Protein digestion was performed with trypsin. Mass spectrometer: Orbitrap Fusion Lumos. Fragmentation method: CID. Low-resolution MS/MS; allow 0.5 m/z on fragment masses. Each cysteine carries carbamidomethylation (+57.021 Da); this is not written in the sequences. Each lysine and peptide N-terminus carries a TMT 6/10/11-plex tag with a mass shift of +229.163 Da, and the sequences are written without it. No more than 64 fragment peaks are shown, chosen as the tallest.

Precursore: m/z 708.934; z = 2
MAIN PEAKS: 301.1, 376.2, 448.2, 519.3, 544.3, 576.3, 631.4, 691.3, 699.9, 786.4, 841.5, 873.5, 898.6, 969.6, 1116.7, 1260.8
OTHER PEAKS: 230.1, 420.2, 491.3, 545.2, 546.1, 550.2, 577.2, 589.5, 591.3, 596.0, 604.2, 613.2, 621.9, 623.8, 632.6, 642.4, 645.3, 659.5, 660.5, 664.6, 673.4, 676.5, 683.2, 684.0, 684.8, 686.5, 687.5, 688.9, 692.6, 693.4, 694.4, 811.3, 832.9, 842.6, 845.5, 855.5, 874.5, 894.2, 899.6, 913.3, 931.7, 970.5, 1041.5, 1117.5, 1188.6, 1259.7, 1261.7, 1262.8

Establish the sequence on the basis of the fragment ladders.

Precursor neutral mass is 1415.853 Da (m/z 708.934, charge state 2+).

Starting from water plus a proton (19.018), the y series reads from the C-terminus:
y1 376.2: +357.2 = K(+229.16)
y3 544.3: +168.1 = tentatively A + P, order unknown
y4 631.4: +87.1 = S
y6 841.5: +210.1 = tentatively L/I + P, order unknown
y7 898.6: +57.1 = G
y8 969.6: +71.0 = A
y9 1116.7: +147.1 = F
The gap from the last y ion to the whole peptide (MH+) is 300.2, which corresponds to A with the terminal +229.16

Take a proton (1.007) as the start and read the b series from the N-terminus:
b1 301.1: +300.1 = A with the terminal +229.16
b2 448.2: +147.1 = F
b3 519.3: +71.1 = A
b4 576.3: +57.0 = G
b5 673.4: +97.1 = P
b6 786.4: +113.0 = L/I
b7 873.5: +87.1 = S
b9 1041.5: +168.0 = tentatively A + P, order unknown
Remaining mass between the last b ion and MH+ - H2O: 357.4 = K(+229.16)

Together the steps give AFAGPLS<gap 168.0>K, with each open stretch written as its mass. Each L may be isoleucine.

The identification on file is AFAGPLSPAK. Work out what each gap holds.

PA weighs 168.090, for the gap of 168.0.
Calculated mass 1415.854 Da; observed 1415.853 Da.

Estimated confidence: secure
Peak assignments: y1 at 376.2; y3 at 544.3; y4 at 631.4; y6 at 841.5; y7 at 898.6; y8 at 969.6; y9 at 1116.7; b1 at 301.1; b2 at 448.2; b3 at 519.3; b4 at 576.3; b5 at 673.4; b6 at 786.4; b7 at 873.5; b9 at 1041.5; b7-18 at 855.5; a2 at 420.2; a3 at 491.3; a7 at 845.5; prec-18^2 at 699.9; y3 isotope at 545.2; b4 isotope at 577.2; y4 isotope at 632.6; y6 isotope at 842.6; b7 isotope at 874.5; y7 isotope at 899.6